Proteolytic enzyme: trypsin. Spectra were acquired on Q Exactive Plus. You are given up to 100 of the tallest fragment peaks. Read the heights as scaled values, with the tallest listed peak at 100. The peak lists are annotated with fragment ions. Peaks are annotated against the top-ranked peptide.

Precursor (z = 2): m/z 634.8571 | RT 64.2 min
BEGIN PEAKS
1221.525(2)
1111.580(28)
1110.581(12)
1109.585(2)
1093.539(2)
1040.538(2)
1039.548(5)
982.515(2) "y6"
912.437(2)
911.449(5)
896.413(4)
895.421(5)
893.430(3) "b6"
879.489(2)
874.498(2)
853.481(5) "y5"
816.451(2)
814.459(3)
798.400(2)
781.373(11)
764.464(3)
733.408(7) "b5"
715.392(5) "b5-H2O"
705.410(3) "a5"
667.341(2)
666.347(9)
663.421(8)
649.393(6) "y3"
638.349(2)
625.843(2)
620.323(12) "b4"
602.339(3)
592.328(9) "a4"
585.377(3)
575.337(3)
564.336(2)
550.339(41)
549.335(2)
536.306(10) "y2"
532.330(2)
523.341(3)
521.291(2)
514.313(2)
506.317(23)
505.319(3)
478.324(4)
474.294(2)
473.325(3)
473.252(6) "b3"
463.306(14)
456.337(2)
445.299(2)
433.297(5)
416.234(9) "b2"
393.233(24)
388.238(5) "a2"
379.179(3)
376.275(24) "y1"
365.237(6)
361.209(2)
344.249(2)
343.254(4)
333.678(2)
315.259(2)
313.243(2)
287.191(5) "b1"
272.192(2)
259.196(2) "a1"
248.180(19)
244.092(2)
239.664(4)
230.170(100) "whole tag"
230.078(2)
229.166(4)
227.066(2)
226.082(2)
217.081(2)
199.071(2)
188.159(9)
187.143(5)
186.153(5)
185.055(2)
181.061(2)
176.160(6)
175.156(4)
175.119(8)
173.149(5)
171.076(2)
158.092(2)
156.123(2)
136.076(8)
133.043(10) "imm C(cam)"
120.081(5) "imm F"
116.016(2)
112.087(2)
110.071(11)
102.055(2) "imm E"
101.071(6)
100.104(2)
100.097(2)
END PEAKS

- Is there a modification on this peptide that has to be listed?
  Yes, specifically a TMT 6/10/11-plex tag on the N-terminus, carbamidomethylation on C6 and a TMT 6/10/11-plex tag on K7.

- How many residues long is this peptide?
  The peptide is 7 residues long.

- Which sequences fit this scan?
  (tmt)-GEGFLC(cam)K(tmt)
Confidence: high, 99%
Further peaks fit a co-eluting peptide: (tmt)-YIC(cam)DNQDTISSK(tmt)/3 at m/z 634.66, with 463.306 (y2) | 506.317 (b2) | 550.339 (y3) | 663.421 (y4) | 666.347 (b3) | 781.373 (b4) | 895.421 (b5)